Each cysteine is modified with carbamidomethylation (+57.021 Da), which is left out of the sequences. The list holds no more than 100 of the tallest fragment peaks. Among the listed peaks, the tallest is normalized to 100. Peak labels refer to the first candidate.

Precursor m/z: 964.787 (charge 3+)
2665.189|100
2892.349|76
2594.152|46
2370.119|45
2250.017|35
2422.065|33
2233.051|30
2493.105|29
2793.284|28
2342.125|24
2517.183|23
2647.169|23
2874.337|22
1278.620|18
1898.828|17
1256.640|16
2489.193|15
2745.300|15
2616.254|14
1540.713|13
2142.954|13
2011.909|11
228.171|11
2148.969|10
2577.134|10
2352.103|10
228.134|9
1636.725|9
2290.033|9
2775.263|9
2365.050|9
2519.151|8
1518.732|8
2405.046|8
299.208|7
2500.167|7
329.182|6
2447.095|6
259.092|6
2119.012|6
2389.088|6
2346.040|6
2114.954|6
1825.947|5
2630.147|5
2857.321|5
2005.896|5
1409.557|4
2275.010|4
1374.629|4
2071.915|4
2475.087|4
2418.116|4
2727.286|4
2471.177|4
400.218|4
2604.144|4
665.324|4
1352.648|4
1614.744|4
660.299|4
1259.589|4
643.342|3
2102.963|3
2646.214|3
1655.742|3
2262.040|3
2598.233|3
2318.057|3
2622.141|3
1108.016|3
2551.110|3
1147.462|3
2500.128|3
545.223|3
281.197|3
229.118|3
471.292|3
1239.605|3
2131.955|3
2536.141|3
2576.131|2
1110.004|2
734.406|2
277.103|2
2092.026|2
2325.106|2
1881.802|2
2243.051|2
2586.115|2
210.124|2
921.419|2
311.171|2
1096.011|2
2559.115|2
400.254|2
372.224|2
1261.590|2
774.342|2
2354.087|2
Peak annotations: 277.103: y2 +EE | 660.299: y5 +HFV | 774.342: y6 +N | 1256.640: y10 | 1518.732: y12 +FD | 1898.828: y16 | 2011.909: y17 +L | 2148.969: y18 +H | 2250.017: y19 +T | 2365.050: y20 +D | 2422.065: y21 +G | 2493.105: y22 +A | 2594.152: y23 +T | 2665.189: y24 +A | 2793.284: y25 +K | 228.171: b2 +VK | 299.208: b3 +A | 400.254: b4 +T | 471.292: b5 +A | 643.342: b7 +GD | 1259.589: b13 | 1374.629: b14 +D | 1636.725: b16 +FD | 2119.012: b20 | 2233.051: b21 +N | 2370.119: b22 +H | 2517.183: b23 +F | 2616.254: b24 +V | 2745.300: b25 +E | 259.092: y2-H2O | 1239.605: y10-NH3 | 1881.802: y16-NH3 | 2131.955: y18-NH3 | 2405.046: y21-NH3 | 2475.087: y22-H2O | 2576.131: y23-H2O | 2577.134: y23-NH3 | 2647.169: y24-H2O | 2775.263: y25-H2O | 281.197: b3-H2O | 2352.103: b22-H2O | 2500.167: b23-NH3 | 2598.233: b24-H2O | 2727.286: b25-H2O | 2342.125: a22 | 2489.193: a23 | 2892.349: prec | 228.134: int LGG | 229.118: int VE | 372.224: int KATA
Interpretation: VKATAGDTHLGGEDFDNRLVNHFVEE plus a sodium ion in place of a proton (+21.982 Da), site not determined
P(correct): 90%
Source protein: Heat shock 70 kDa protein 1A (HSPA1A, P0DMV8); Observed mass: 2891.339 Da

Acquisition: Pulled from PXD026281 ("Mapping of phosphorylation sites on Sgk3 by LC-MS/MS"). Sample origin: Homo sapiens. Digested with Glu-C. Acquisition was done on Q Exactive. Fragment m/z values are singly charged equivalents where a charge could be assigned, and as recorded otherwise.